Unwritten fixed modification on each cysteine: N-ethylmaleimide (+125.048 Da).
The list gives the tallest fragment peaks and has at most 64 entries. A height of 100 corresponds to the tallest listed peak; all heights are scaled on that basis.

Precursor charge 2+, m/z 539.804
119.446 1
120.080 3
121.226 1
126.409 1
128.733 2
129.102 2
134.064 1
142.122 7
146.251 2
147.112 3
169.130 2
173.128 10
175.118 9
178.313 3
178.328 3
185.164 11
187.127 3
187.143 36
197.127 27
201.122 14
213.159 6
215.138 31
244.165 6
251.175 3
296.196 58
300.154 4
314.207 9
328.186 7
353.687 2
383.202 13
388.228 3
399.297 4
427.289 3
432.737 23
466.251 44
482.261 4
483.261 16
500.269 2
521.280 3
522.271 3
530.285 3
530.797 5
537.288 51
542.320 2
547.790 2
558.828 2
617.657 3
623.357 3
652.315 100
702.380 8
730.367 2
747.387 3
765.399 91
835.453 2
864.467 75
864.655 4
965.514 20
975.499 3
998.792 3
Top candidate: ITVIDAPGHR
Probability: 99%
Alternatives: -
Matched intensity: 88% | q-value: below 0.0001 | Precursor neutral mass: 1077.593 Da | Peptide ends: one end was not made by the enzyme | Residues the ladder does not order: P7-H9
Fragment ions:
int TV-CO: 173.128
y1: 175.118
int VI-CO: 185.164
a2: 187.143
b2-H2O: 197.127
int TV: 201.122
int VI: 213.159
b2: 215.138
b3-H2O: 296.196
int IDA: 300.154
b3: 314.207
int VID: 328.186
y7²⁺: 383.202
a4: 399.297
b4: 427.289
y8²⁺: 432.737
y4: 466.251
y9²⁺: 483.261
precursor-H2O²⁺: 530.797
y5: 537.288
b5: 542.320
y6: 652.315
y7-H2O: 747.387
y7: 765.399
y8: 864.467
y9: 965.514

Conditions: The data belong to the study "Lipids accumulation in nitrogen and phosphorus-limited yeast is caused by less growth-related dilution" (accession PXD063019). The study's record names Yarrowia lipolytica and Rhodotorula toruloides. Conditions of this sample: strain: IFO0880; material: cells; method: label-free data-dependent acquisition, Orbitrap Fusion Lumos. For digestion, trypsin was used. The fragmentation method was HCD.